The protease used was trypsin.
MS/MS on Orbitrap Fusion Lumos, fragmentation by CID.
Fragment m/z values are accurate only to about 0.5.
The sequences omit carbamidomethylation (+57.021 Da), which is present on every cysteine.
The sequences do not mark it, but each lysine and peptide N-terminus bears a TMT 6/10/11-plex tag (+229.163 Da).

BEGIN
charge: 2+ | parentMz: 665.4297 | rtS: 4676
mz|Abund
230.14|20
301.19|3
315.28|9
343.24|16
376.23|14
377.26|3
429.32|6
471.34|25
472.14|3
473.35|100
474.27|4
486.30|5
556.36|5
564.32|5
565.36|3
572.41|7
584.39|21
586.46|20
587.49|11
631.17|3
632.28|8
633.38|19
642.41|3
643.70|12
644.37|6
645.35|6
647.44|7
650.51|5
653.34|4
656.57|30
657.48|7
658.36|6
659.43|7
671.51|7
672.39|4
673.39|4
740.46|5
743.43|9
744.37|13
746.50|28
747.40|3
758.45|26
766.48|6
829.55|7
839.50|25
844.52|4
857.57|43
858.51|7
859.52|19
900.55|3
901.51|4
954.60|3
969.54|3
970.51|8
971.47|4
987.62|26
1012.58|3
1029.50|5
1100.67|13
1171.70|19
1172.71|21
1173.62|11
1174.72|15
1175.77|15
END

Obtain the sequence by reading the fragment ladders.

The 2+ precursor at m/z 665.4297 corresponds to a neutral mass of 1328.845 Da.

y-ion ladder, read starting at the C-terminus, from H2O plus a proton (19.018):
y1 376.23: +357.21 = K(+229.16)
y2 473.35: +97.12 = P
y3 572.41: +99.06 = V
y4 659.43: +87.02 = S
y5 746.50: +87.07 = S
y6 859.52: +113.02 = L/I
y7 987.62: +128.10 = Q
Intact peptide (MH+) less the final y ion: 342.23 = L/I with the terminal +229.16

For the b series, read from the N-terminus and start from a proton (1.007):
b1 343.24: +342.23 = L/I with the terminal +229.16
b2 471.34: +128.10 = Q
b3 584.39: +113.05 = L/I
b4 671.51: +87.12 = S
b5 758.45: +86.94 = S
b6 857.57: +99.12 = V
b7 954.60: +97.03 = P
What remains between the final b ion and the whole peptide (MH+, less water)? 357.24 = K(+229.16)

It matches IQLSSVPK, which is 1328.843 Da by calculation. The ladders do not distinguish L from I.

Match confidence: 0.99
Fragment assignments:
- 315.28: a1+
- 343.24: b1+
- 376.23: y1+
- 377.26: y1+ isotope
- 471.34: b2+
- 472.14: b2+ isotope
- 473.35: y2+
- 474.27: y2+ isotope
- 556.36: a3+
- 572.41: y3+
- 584.39: b3+
- 642.41: y4-NH3+
- 653.34: b4-H2O+
- 656.57: precursor-H2O++
- 659.43: y4+
- 671.51: b4+
- 672.39: b4+ isotope
- 740.46: b5-H2O+
- 746.50: y5+
- 747.40: y5+ isotope
- 758.45: b5+
- 829.55: a6+
- 839.50: b6-H2O+
- 857.57: b6+
- 858.51: b6+ isotope
- 859.52: y6+
- 954.60: b7+
- 969.54: y7-H2O+
- 970.51: y7-NH3+
- 971.47: y7-NH3+ isotope
- 987.62: y7+